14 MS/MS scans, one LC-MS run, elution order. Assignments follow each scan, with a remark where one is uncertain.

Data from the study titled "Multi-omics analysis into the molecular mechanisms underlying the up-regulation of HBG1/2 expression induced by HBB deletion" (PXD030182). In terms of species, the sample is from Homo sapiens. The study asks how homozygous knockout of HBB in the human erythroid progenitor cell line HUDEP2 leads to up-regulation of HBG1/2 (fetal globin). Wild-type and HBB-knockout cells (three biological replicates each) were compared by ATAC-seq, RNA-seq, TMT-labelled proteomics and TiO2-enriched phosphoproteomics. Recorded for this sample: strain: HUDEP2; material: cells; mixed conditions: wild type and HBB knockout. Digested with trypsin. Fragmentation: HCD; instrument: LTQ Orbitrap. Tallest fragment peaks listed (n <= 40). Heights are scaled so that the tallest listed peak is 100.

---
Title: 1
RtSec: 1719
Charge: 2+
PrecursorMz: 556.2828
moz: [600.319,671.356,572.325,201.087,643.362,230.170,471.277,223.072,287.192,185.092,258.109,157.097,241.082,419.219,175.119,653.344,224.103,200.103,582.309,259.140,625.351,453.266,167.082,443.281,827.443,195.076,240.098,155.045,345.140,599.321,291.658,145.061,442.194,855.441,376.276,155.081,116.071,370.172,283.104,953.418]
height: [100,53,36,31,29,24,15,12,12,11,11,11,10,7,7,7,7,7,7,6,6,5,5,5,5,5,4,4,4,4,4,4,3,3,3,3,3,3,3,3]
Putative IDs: no reliable match

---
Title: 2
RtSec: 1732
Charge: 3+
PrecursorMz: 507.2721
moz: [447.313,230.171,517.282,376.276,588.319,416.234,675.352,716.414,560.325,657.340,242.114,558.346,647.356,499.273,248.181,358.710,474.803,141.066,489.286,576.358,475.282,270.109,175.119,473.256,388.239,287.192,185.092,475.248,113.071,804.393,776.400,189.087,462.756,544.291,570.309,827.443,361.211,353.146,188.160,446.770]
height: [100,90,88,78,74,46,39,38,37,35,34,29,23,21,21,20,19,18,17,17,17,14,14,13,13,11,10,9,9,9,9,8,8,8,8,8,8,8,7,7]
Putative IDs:
- (+229.16)-GETASEGT(-18.01)EAK(+229.16) 85%
Fragment ions: 113.071 is internal GT(-18.01)-CO, 141.066 is internal GT(-18.01), 230.171 is intact tag, 270.109 is internal EGT(-18.01), 287.192 is b1, 358.710 is y5^2, 376.276 is y1, 388.239 is a2, 416.234 is b2, 447.313 is y2, 489.286 is a3, 499.273 is b3-H2O, 517.282 is b3, 558.346 is y3-H2O, 560.325 is a4, 570.309 is b4-H2O, 576.358 is y3, 588.319 is b4, 647.356 is a5, 657.340 is b5-H2O, 675.352 is b5, 716.414 is y5, 776.400 is a6, 804.393 is b6, 827.443 is y6-H2O

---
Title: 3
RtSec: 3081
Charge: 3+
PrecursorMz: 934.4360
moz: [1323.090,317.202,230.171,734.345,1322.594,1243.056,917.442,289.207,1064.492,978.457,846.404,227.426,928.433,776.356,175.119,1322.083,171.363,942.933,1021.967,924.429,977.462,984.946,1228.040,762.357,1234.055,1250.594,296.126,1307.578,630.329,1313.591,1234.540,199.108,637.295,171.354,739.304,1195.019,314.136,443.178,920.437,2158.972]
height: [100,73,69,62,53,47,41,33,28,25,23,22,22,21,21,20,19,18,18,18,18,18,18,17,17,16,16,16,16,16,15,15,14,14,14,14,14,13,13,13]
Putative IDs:
- (+229.16)-SPSEESAPTTSPESVSGSVPSSGSSGR + a sodium ion in place of a proton (+21.982 Da) (site open) 40%
Fragment ions: 175.119 is y1, 199.108 is internal PT, 230.171 is intact tag, 289.207 is a1, 296.126 is internal PSE-H2O, 314.136 is internal PSE, 317.202 is b1, 443.178 is internal PSEE, 630.329 is b4, 637.295 is y7, 734.345 is y8, 846.404 is b6, 917.442 is b7, 920.437 is y10, 928.433 is prec-H2O^3, 942.933 is y20^2, 977.462 is y11, 978.457 is y21^2, 1021.967 is y22^2, 1064.492 is y12, 1234.055 is y26-H2O^2, 1234.540 is y26-NH3^2, 1243.056 is y26^2, 1250.594 is y14

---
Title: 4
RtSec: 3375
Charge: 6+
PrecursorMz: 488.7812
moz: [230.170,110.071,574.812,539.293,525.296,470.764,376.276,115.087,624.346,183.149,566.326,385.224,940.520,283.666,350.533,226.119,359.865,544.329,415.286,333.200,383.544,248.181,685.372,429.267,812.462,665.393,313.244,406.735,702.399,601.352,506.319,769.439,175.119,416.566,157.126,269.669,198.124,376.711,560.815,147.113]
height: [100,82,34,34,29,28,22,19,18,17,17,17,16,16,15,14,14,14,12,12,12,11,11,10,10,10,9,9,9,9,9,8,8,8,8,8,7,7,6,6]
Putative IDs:
- (+229.16)-AQHVFQHAVPQEGK(+229.16)PITN(-17.03)QK(+229.16) 45%
- (+229.16)-AQHVFQHAVPQEGK(+229.16)PITNQ(-17.03)K(+229.16) 30%
Fragment ions, assuming the first: 110.071 is Imm-H, 198.124 is internal PQ-CO, 226.119 is internal PQ, 230.170 is intact tag, 283.666 is b3^2, 333.200 is b4^2, 359.865 is b7^3, 376.276 is y1, 383.544 is b8^3, 406.735 is b5^2, 415.286 is internal GK(+229.16), 416.566 is b9^3, 429.267 is b2, 470.764 is b6^2, 539.293 is b7^2, 544.329 is internal EGK(+229.16), 566.326 is b3, 574.812 is b8^2, 601.352 is y3, 624.346 is b9^2, 665.393 is b4, 685.372 is y4-NH3, 702.399 is y4, 769.439 is internal PQEGK(+229.16), 812.462 is b5, 940.520 is b6

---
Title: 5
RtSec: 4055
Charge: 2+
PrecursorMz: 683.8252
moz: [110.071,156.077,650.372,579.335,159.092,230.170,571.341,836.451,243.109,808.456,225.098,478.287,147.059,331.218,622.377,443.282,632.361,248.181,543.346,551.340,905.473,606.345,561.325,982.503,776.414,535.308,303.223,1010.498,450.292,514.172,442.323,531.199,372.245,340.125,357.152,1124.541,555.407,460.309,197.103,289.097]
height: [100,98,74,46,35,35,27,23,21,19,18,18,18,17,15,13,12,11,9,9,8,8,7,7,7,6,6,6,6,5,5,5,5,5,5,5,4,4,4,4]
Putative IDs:
- [+229.1629]-TFTAWC[+71.0371]NSH 90%
Fragment ions: 110.071 is Imm-H, 156.077 is y1, 159.092 is Imm-W, 225.098 is y2-H2O, 230.170 is intact tag, 243.109 is y2, 289.097 is internal C[+71.0371]N, 303.223 is a1, 331.218 is b1, 340.125 is y3-NH3, 357.152 is y3, 450.292 is a2, 478.287 is b2, 514.172 is y4-NH3, 531.199 is y4, 551.340 is a3, 561.325 is b3-H2O, 579.335 is b3, 622.377 is a4, 632.361 is b4-H2O, 650.372 is b4, 808.456 is a5, 836.451 is b5, 982.503 is a6, 1010.498 is b6, 1124.541 is b7

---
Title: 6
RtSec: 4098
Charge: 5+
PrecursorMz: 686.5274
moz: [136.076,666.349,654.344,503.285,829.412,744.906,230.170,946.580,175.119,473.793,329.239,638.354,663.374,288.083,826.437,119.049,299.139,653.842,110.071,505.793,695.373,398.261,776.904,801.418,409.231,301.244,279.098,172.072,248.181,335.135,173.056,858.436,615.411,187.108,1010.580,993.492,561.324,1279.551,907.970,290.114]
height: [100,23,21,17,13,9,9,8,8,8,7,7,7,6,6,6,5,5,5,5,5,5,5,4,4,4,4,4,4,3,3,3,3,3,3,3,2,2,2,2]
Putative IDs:
- [+229.1629]-VC[+71.0371]YYYDGDVGNYYYGQGHPM[+15.9949]K[+229.1629]PHR with an M+1 precursor 85%
Fragment ions: 110.071 is Imm-H, 136.076 is Imm-Y, 172.072 is internal GN, 173.056 is internal DG, 175.119 is y1, 230.170 is intact tag, 279.098 is internal YD, 288.083 is internal DGD, 301.244 is a1, 329.239 is b1, 335.135 is internal GNY, 409.231 is y3, 473.793 is y6-CH4SO^2, 503.285 is b2, 505.793 is y6^2, 638.354 is a3, 663.374 is y10-CH4SO^2, 666.349 is b3, 695.373 is y10^2, 744.906 is y11-CH4SO^2, 776.904 is y11^2, 801.418 is a4, 826.437 is y12-CH4SO^2, 829.412 is b4, 858.436 is y12^2, 946.580 is y6-CH4SO, 1010.580 is y6, 1279.551 is b8

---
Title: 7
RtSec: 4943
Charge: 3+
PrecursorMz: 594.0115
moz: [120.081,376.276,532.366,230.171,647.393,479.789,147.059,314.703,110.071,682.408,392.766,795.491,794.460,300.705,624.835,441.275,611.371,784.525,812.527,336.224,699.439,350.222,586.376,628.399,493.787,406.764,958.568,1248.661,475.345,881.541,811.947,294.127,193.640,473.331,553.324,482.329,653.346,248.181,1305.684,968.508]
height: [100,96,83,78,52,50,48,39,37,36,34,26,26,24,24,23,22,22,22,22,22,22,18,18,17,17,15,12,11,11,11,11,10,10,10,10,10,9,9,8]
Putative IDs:
- [+229.1629]-RLEALC[+71.0371]FDGVK[+229.1629] 90%
Fragment ions: 120.081 is Imm-F, 193.640 is b1^2, 230.171 is intact tag, 314.703 is b3^2, 350.222 is b4^2, 376.276 is y1, 406.764 is b5^2, 475.345 is y2, 482.329 is b2-NH3, 493.787 is b6^2, 532.366 is y3, 611.371 is b3-NH3, 624.835 is b8^2, 628.399 is b3, 647.393 is y4, 653.346 is b9^2, 682.408 is b4-NH3, 699.439 is b4, 784.525 is a5, 794.460 is y5, 795.491 is b5-NH3, 812.527 is b5, 968.508 is y6, 1248.661 is b8, 1305.684 is b9

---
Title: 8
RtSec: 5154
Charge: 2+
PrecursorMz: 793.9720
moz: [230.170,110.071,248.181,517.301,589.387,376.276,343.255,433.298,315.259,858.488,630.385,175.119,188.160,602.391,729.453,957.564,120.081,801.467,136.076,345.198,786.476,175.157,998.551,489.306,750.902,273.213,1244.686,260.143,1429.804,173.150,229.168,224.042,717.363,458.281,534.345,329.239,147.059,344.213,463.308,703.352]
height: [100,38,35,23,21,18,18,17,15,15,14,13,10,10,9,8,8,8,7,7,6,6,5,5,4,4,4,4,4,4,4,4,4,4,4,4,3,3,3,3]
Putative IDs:
- [+229.1629]-IC[+71.0371]IVGPN[+0.9840]GVGK[+229.1629] 90%
Fragment ions: 230.170 is intact tag, 315.259 is a1, 343.255 is b1, 376.276 is y1, 433.298 is y2, 489.306 is a2, 517.301 is b2, 589.387 is y4, 602.391 is a3, 630.385 is b3, 729.453 is b4, 786.476 is b5, 801.467 is y6, 858.488 is y7, 957.564 is y8, 998.551 is b7, 1244.686 is y10

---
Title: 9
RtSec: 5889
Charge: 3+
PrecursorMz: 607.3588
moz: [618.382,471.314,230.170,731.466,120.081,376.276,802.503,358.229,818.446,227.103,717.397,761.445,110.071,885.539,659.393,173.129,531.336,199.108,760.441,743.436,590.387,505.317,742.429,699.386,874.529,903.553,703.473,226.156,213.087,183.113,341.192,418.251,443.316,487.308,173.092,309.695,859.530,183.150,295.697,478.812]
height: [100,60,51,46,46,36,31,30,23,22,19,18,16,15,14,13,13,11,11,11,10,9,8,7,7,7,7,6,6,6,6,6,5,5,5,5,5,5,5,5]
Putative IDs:
- (+229.16)-QLFIATVTET(-18.01)EK(+229.16) 65%
- (+229.16)-QLFIATVTE(-18.01)TEK(+229.16) 20%
Fragment ions, assuming the first: 120.081 is Imm-F, 173.092 is internal AT, 213.087 is internal ET(-18.01), 230.170 is intact tag, 358.229 is b1, 376.276 is y1, 443.316 is a2, 471.314 is b2, 487.308 is y2-H2O, 505.317 is y2, 590.387 is a3, 618.382 is b3, 699.386 is y4-H2O, 703.473 is a4, 717.397 is y4, 731.466 is b4, 802.503 is b5, 818.446 is y5, 885.539 is b6-H2O, 903.553 is b6

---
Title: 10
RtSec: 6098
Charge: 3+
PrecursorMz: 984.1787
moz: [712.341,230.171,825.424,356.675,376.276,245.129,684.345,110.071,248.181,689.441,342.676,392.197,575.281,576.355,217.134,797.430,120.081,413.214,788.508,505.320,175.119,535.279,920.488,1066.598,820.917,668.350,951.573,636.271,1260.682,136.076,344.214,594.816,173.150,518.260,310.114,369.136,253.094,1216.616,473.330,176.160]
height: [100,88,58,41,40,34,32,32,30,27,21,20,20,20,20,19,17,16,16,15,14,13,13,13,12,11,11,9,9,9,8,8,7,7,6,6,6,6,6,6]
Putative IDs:
- [+229.1629]-NC[+71.0371]GHIPFFFPTQGHDYVLAEK[+229.1629] with an M+1 precursor 90%
Fragment ions: 110.071 is Imm-H, 120.081 is Imm-F, 136.076 is Imm-Y, 217.134 is internal PF-CO, 230.171 is intact tag, 245.129 is internal PF, 253.094 is internal HD, 310.114 is internal GHD, 344.214 is b1, 356.675 is b4^2, 369.136 is internal C[+71.0371]GH, 376.276 is y1, 392.197 is internal PFF, 413.214 is b5^2, 505.320 is y2, 518.260 is b2, 535.279 is b7^2, 575.281 is b3, 576.355 is y3, 636.271 is internal PTQGHD, 684.345 is a4, 689.441 is y4, 712.341 is b4, 788.508 is y5, 797.430 is a5, 825.424 is b5, 951.573 is y6, 1066.598 is y7, 1216.616 is b8, 1260.682 is y9

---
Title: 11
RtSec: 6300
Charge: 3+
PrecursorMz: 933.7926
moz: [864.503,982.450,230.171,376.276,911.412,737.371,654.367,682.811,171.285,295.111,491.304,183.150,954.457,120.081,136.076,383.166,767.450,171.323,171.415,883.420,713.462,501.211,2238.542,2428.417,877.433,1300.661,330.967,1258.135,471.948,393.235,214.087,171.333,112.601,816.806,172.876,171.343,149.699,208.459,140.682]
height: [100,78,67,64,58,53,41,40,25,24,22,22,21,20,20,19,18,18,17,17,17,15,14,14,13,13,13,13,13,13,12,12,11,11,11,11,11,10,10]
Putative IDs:
- [+229.1629]-YQTDC[+71.0371]APNNGYFM[+15.9949]IPLYDK[+229.1629] with an M+1 precursor 90%
Fragment ions: 120.081 is Imm-F, 136.076 is Imm-Y, 230.171 is intact tag, 295.111 is internal FM[+15.9949], 376.276 is y1, 383.166 is internal PNNG, 393.235 is b1, 491.304 is y2, 654.367 is y3, 737.371 is b4, 767.450 is y4, 864.503 is y5, 883.420 is a5, 911.412 is b5, 954.457 is a6, 982.450 is b6

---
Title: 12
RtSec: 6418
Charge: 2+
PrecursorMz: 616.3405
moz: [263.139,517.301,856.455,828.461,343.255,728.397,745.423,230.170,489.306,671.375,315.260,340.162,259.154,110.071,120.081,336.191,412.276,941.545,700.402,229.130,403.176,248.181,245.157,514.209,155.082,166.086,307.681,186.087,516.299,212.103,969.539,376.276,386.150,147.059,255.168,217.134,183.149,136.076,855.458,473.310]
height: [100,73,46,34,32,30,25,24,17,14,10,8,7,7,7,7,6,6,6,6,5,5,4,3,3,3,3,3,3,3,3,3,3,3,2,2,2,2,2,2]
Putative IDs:
- [+229.1629]-LC[+71.0371]PGGQLPF 90%
Fragment ions: 120.081 is Imm-F, 155.082 is internal PG, 166.086 is y1, 186.087 is internal GQ, 212.103 is internal PGG, 230.170 is intact tag, 263.139 is y2, 315.260 is a1, 340.162 is internal PGGQ, 343.255 is b1, 386.150 is internal C[+71.0371]PGG, 489.306 is a2, 517.301 is b2, 671.375 is b4, 700.402 is a5, 728.397 is b5, 828.461 is a6, 856.455 is b6, 941.545 is a7, 969.539 is b7

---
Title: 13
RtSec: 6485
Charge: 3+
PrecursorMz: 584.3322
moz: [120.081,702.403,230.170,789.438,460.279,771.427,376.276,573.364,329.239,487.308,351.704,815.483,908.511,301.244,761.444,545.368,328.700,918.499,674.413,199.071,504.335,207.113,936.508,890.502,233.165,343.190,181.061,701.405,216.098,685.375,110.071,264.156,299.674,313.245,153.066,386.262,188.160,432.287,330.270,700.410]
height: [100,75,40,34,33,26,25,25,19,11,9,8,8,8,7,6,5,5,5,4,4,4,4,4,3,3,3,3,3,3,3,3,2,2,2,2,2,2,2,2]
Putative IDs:
- (+229.16)-VMLESFIDT(-18.01)QK(+229.16) 55%
- (+229.16)-VMLESFID(-18.01)TQK(+229.16) 35%
Fragment ions, assuming the first: 120.081 is Imm-F, 181.061 is internal DT(-18.01)-H2O, 199.071 is internal DT(-18.01), 230.170 is intact tag, 301.244 is a1, 329.239 is b1, 343.190 is y4-NH3^2, 351.704 is y4^2, 376.276 is y1, 432.287 is a2, 460.279 is b2, 487.308 is y2-NH3, 504.335 is y2, 545.368 is a3, 573.364 is b3, 674.413 is a4, 685.375 is y4-NH3, 702.403 is b4, 761.444 is a5, 771.427 is b5-H2O, 789.438 is b5, 815.483 is y5, 908.511 is a6, 918.499 is b6-H2O, 936.508 is b6

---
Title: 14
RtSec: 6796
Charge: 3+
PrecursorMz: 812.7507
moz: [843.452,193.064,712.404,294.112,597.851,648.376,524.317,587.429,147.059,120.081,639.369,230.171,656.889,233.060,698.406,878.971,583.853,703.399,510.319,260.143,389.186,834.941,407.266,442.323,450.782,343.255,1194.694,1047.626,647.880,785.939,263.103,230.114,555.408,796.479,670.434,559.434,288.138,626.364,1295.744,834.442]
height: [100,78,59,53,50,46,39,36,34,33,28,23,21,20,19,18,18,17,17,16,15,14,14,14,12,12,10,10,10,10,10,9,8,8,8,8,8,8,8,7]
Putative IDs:
- [+229.1629]-K[+229.1629]PESFFTQFDAVC[+71.0371]LTC[+71.0371] 90%
Fragment ions: 120.081 is Imm-F, 193.064 is y1, 230.114 is internal TQ, 230.171 is intact tag, 260.143 is internal C[+71.0371]L-CO, 263.103 is internal FD, 288.138 is internal C[+71.0371]L, 294.112 is y2, 389.186 is y3-H2O, 407.266 is b3^2, 450.782 is b4^2, 524.317 is b5^2, 559.434 is a1, 587.429 is b1, 597.851 is b6^2, 639.369 is b7-H2O^2, 648.376 is b7^2, 703.399 is b8-H2O^2, 712.404 is b8^2, 785.939 is b9^2, 834.442 is b10-H2O^2, 834.941 is b10-NH3^2, 843.452 is b10^2, 878.971 is b11^2, 1047.626 is b5, 1194.694 is b6, 1295.744 is b7